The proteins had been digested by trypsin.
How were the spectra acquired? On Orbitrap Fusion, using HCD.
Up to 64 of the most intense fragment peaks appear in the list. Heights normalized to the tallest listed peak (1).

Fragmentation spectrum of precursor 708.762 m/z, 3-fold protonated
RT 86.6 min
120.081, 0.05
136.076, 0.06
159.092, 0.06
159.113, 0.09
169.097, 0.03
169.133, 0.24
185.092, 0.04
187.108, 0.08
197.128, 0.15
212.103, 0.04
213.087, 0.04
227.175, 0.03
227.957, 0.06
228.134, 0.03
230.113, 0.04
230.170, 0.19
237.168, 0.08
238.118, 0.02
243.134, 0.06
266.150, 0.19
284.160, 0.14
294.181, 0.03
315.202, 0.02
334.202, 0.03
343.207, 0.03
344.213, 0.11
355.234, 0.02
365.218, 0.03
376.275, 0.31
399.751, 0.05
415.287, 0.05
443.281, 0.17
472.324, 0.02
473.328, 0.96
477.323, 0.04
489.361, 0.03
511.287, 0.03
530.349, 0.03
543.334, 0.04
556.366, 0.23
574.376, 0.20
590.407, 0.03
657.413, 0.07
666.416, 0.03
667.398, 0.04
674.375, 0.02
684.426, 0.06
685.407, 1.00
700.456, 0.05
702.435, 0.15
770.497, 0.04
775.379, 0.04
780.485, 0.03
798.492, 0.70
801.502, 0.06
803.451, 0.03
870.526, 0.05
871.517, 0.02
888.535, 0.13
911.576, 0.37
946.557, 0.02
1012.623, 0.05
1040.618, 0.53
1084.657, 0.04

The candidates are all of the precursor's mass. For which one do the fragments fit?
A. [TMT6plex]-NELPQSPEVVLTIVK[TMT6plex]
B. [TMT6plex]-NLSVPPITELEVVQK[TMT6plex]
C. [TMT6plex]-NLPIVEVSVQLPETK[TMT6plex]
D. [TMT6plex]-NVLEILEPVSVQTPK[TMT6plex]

Answer: D
Matches (b and y ions) = 3 for A, 2 for B, 3 for C and 15 for D.

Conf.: very strong, 99%
Fragment ions: 159.11 internal VS-CO | 169.10 internal VS-H2O | 169.13 internal PV-CO | 187.11 internal VS | 197.13 internal PV | 212.10 internal QT-H2O | 227.18 internal IL | 228.13 internal VQ | 230.11 internal QT | 230.17 cleaved tag | 237.17 y(2)++ | 243.13 internal LE | 266.15 internal PVS-H2O | 284.16 internal PVS | 343.21 y(4)-NH3++ | 344.21 b(1)+ | 376.28 y(1)+ | 415.29 a(2)+ | 443.28 b(2)+ | 473.33 y(2)+ | 511.29 internal PVSVQ | 556.37 b(3)+ | 574.38 y(3)+ | 657.41 a(4)+ | 667.40 b(4)-H2O+ | 684.43 y(4)-H2O+ | 685.41 b(4)+ | 702.44 y(4)+ | 770.50 a(5)+ | 780.49 b(5)-H2O+ | 798.49 b(5)+ | 801.50 y(5)+ | 870.53 y(6)-H2O+ | 888.54 y(6)+ | 911.58 b(6)+ | 1012.62 a(7)+ | 1040.62 b(7)+ | 1084.66 y(8)+